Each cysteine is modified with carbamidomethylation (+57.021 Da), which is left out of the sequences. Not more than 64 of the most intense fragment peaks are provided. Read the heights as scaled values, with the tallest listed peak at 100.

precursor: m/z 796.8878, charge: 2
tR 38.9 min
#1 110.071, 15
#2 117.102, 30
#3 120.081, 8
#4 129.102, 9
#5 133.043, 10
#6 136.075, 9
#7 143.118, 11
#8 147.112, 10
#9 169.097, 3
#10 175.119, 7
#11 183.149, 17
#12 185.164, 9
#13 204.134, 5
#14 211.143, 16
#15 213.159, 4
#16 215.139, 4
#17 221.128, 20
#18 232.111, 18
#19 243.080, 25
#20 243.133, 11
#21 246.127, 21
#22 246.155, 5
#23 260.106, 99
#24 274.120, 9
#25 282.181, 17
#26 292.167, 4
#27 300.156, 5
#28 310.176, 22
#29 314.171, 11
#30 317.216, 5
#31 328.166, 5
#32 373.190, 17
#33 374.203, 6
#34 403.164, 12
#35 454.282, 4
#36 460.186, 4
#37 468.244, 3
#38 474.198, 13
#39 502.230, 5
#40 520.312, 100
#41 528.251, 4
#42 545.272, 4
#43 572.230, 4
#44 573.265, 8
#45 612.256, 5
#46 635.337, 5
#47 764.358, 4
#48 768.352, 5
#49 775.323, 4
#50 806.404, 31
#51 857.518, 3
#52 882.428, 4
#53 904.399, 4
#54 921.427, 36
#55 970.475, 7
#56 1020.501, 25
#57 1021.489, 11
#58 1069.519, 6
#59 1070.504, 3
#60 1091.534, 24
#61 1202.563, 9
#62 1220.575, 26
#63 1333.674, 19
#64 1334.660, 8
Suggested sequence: VCIEAVDGNDPLYK, firm, 99%
Modified residues: only the fixed ones; Molecular formula: C69H109N17O24S; Calculated monoisotopic mass: 1591.7552 Da; Error: +3.7 ppm; Matched intensity: 71%; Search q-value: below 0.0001; Precursor neutral mass: 1591.761 Da; Order not shown by the fragments: V1-C2, G8-N9, P11-L12
Labelled peaks: 129.102 is y(1)-H2O | 133.043 is immonium C(cam) | 136.075 is immonium Y | 147.112 is y(1) | 183.149 is int(PL-CO) | 211.143 is int(PL) | 215.139 is int(IE-CO) | 232.111 is a(2) | 243.133 is int(IE) | 246.127 is int(CI-CO) | 260.106 is b(2) | 274.120 is int(CI) | 292.167 is y(2)-H2O | 300.156 is int(EAV) | 310.176 is y(2) | 314.171 is int(IEA) | 373.190 is b(3) | 403.164 is int(CIE) | 474.198 is int(CIEA) | 502.230 is b(4) | 520.312 is y(4) | 545.272 is a(5) | 573.265 is b(5) | 635.337 is y(5) | 806.404 is y(7) | 904.399 is y(8)-NH3 | 921.427 is y(8) | 1020.501 is y(9) | 1091.534 is y(10) | 1202.563 is y(11)-H2O | 1220.575 is y(11) | 1333.674 is y(12)

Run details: Peptides were produced with trypsin as the protease. Mass spectrometer: Q Exactive. Fragmentation method: HCD.